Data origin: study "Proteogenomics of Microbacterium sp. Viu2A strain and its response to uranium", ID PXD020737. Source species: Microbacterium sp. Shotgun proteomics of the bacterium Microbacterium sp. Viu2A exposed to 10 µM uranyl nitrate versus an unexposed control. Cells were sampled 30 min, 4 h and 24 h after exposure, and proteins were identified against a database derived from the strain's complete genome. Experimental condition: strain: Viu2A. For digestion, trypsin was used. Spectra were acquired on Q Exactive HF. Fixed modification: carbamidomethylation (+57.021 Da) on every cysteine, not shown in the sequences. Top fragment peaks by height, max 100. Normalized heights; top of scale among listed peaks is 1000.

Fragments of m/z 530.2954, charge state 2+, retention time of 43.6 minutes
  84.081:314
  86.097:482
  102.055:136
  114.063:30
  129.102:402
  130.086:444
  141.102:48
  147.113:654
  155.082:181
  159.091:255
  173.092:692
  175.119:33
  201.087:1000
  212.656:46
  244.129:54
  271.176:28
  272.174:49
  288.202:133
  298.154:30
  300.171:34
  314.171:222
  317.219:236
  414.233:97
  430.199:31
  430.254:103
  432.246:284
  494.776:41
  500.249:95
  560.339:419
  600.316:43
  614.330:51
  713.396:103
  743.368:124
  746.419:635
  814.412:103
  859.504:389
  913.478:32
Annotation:
- 84.081: imm(K-NH3)
- 86.097: imm(L/I)
- 102.055: imm(E)
- 129.102: y1-H2O
- 130.086: y1-NH3
- 147.113: y1
- 159.091: imm(W)
- 173.092: a2
- 201.087: b2
- 244.129: KD internal
- 272.174: LW-CO internal
- 300.171: LW internal
- 314.171: b3
- 317.219: y3
- 414.233: y4-H2O
- 430.254: y7^2
- 432.246: y4
- 494.776: y8^2
- 500.249: b4
- 560.339: y5
- 743.368: b6
- 746.419: y6
- 814.412: b7
- 859.504: y7
- 913.478: b8
Rank 1: AELWKDAVK
Conf.: 0.99
Other contenders: -
Modified residues: none | Chemical formula: C49H78N12O14 | Calculated mass: 1058.5760 Da | Error: +0.2 ppm | Residues the ladder does not order: none